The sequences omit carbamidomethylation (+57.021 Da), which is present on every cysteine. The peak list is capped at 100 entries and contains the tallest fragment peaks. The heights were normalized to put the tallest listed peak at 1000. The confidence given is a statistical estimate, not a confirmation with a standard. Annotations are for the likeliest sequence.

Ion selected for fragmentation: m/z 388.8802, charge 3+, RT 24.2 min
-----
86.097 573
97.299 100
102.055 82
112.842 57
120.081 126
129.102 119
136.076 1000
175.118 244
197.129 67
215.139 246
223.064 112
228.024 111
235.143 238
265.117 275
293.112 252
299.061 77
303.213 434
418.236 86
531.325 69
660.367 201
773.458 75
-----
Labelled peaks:
175.118 y1 +R
303.213 y2 +K
418.236 y3 +D
531.325 y4 +I
660.367 y5 +E
235.143 a2
265.117 YE-CO internal
293.112 YE internal
86.097 imm L/I
102.055 imm E
136.076 imm Y
First choice: VYEIEIDKR
Match probability: 0.99
Next best: n/a
Formula: C52H85N13O17; Calculated mass: 1163.6186 Da; Bond coverage: 5 of 8; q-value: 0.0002; Protein: Glutamate racemase (murI, A0A0H3CCL4); Protein positions: 144-152; Protein's organism: Caulobacter vibrioides; Measured neutral mass: 1163.619 Da

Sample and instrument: In terms of species, the sample is from Caulobacter vibrioides. Digest: trypsin. For these measurements the instrument was Q Exactive Plus and fragmentation was done by HCD.